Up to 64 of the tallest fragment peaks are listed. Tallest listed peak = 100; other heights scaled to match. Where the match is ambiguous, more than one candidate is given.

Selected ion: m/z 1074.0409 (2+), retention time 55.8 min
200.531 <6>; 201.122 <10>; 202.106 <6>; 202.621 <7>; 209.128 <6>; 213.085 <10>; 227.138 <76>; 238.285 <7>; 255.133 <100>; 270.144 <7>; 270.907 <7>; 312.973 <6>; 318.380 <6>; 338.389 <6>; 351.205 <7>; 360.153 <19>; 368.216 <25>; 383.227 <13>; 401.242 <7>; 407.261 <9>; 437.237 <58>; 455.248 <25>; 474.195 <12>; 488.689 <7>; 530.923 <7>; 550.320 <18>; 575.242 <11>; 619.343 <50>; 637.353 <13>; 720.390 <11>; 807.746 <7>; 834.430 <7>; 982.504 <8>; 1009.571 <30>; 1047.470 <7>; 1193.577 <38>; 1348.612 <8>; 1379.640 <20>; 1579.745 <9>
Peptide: [+26.0157]-DIISLSLGEPDFNTPDFIK
Confidence in the match: high, 85%
Competing matches: none found
Mods: an acetaldehyde adduct on the N-terminus | Error: -7.5 ppm | Intensity explained: 76% | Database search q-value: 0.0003 | Species: Flavobacterium johnsoniae | Neutral mass: 2146.067 Da | Residues the ladder does not order: D1-I2, S6-L7, G8-E9, P10-F12, P15-D16, F17-K19
What each peak is: 407.261 -> y3, 619.343 -> y5, 720.390 -> y6, 834.430 -> y7, 1193.577 -> y10, 1379.640 -> y12, 1579.745 -> y14, 255.133 -> b2, 368.216 -> b3, 455.248 -> b4, 437.237 -> b4-H2O, 550.320 -> b5-H2O, 637.353 -> b6-H2O, 227.138 -> a2, 201.122 -> internal IS, 213.085 -> internal PD, 360.153 -> internal PDF, 474.195 -> internal PDFN, 575.242 -> internal PDFNT

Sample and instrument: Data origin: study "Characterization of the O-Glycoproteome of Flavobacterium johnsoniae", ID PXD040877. The sample under study is from Flavobacterium johnsoniae UW101. Recorded for this sample: strain: UW101; material: soluble fraction; extract: SDS-PAGE gel bands, trypsin digest. The peptides come from proteins digested with trypsin. The spectra were recorded on Orbitrap Fusion Lumos.